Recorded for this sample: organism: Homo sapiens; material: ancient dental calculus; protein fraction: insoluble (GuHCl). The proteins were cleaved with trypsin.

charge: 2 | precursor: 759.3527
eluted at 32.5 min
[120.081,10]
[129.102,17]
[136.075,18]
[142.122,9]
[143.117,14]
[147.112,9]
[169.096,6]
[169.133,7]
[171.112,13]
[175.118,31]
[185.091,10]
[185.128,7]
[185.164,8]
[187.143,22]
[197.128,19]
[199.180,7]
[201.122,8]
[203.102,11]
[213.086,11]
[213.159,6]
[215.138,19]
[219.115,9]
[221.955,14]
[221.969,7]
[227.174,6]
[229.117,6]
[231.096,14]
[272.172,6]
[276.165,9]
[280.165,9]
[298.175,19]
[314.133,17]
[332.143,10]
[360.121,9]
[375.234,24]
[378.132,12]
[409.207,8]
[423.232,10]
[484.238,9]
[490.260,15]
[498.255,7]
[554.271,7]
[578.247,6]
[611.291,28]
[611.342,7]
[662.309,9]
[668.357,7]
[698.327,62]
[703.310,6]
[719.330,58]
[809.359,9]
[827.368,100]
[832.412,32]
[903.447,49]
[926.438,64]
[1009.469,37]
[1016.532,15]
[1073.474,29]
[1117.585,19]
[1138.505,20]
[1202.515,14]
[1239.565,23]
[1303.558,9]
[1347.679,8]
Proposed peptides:
1) LTTEM(ox)VESGMFTR [confident]
Formula: C63H104N16O23S2
Error: +0.4 ppm
Intensity explained: 57%
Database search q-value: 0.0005
Neutral mass: 1516.691 Da
What each peak is:
m/z 175.118: y1
m/z 276.165: y2
m/z 423.232: y3
m/z 554.271: y4
m/z 611.291: y5
m/z 698.327: y6
m/z 827.368: y7
m/z 926.438: y8
m/z 1073.474: y9
m/z 1202.515: y10
m/z 1303.558: y11
m/z 215.138: b2
m/z 809.359: y7-H2O
m/z 1009.469: y9-CH4SO
m/z 1239.565: y11-CH4SO
m/z 197.128: b2-H2O
m/z 298.175: b3-H2O
m/z 187.143: a2
m/z 185.091: internal TT-H2O
m/z 201.122: internal VE-CO
m/z 203.102: internal TT
m/z 213.086: internal TE-H2O
m/z 229.117: internal VE
m/z 231.096: internal TE
m/z 314.133: internal TTE-H2O
m/z 332.143: internal TTE
m/z 360.121: internal TEM(ox)-H2O
m/z 378.132: internal TEM(ox)
m/z 120.081: immonium F